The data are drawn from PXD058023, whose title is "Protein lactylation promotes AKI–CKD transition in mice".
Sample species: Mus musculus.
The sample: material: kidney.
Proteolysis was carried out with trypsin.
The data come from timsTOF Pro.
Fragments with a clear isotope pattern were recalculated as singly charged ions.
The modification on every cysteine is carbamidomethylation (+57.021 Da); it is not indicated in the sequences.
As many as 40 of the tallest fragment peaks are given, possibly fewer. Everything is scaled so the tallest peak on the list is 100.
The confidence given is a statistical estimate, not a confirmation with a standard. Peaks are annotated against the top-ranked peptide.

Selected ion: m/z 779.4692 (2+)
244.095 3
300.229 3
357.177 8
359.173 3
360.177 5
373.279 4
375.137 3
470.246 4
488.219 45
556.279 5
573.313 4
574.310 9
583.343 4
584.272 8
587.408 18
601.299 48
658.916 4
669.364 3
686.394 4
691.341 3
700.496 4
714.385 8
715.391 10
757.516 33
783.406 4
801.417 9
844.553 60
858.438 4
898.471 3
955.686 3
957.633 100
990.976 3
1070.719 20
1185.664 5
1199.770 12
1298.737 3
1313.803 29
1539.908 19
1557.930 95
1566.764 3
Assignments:
373.279 y(3) +ILK
587.408 y(4) +K[hydroxyisobutyryl]
700.496 y(5) +I
757.516 y(6) +G
844.553 y(7) +S
957.633 y(8) +L
1070.719 y(9) +I
1199.770 y(10) +E
1313.803 y(11) +N
359.173 b(3) +IMN
488.219 b(4) +E
601.299 b(5) +I
714.385 b(6) +L
801.417 b(7) +S
858.438 b(8) +G
1185.664 b(10) +IK[hydroxyisobutyryl]
1298.737 b(11) +I
584.272 b(5)-NH3
783.406 b(7)-H2O
686.394 a(6)
1557.930 precursor
357.177 int(NEI)
Suggested sequence: IMNEILSGIK[hydroxyisobutyryl]ILK
Posterior probability: 0.90
Chemical formula: C71H128N16O20S
Theoretical neutral mass: 1556.9212 Da
Precursor error: +1.7 ppm
Bonds covered: 10 of 12
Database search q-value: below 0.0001
Order not fixed by the main ion series: I1-M2, L12-K13